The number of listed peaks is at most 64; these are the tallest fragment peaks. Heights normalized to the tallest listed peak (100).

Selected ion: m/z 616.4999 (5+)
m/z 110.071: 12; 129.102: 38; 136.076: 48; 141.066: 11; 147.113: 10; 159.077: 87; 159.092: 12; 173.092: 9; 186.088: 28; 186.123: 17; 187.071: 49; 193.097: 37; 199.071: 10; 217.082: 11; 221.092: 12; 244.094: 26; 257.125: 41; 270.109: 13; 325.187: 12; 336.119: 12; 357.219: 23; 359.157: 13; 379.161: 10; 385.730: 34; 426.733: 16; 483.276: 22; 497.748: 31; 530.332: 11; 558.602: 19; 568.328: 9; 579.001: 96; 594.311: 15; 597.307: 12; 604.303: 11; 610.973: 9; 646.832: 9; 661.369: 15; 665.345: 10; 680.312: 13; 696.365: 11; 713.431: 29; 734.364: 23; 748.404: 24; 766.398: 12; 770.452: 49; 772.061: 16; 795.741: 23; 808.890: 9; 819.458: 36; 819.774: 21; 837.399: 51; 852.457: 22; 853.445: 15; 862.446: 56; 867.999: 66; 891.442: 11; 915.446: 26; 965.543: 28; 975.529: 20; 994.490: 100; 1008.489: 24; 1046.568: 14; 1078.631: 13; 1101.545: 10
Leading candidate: DAGYDTAAIGKWGVGGGGQSHVPMTAGPHQR
How sure: 0.90
Calculated monoisotopic mass: 3077.4526 Da | Error: +3.4 ppm | Matched intensity: 40% | Stretches of unproven order: D1-A2, D5-A7, G10-K11, G13-V14, G16-V22, P23-M24, G27-R31
Identified fragments: immonium H (110.071); immonium Y (136.076); a2 (159.077); immonium W (159.092); b2 (187.071); b3 (244.094); int(GYD) (336.119); int(DTAA) (359.157); y9(2+) (497.748); y17(3+) (558.602); y5 (594.311); y6 (665.345); y22(3+) (734.364); y7 (766.398); y23(3+) (772.061); y24(3+) (795.741); y16(2+) (808.890); y17(2+) (837.399); y27(3+) (891.442); y19(2+) (915.446); y9 (994.490); y20(2+) (1008.489)
Another precursor seems to contribute: ANALNSMAAQIK (2+, m/z 616.33): y1 (147.113); b2 (186.088); b3 (257.125); y5 (530.332); y6 (661.369); y7 (748.404); y8 (862.446); y9 (975.529); y10 (1046.568)

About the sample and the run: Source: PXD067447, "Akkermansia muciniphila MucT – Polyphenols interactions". The biological material was derived from Akkermansia muciniphila ATCC BAA-835. Conditions of this sample: strain: MucT (ATCC BAA-835); material: cells; medium: basal medium; treatment: vehicle control; time: 12 h. Proteins were cut into peptides with trypsin. Instrument and fragmentation method: Orbitrap Exploris 480, HCD.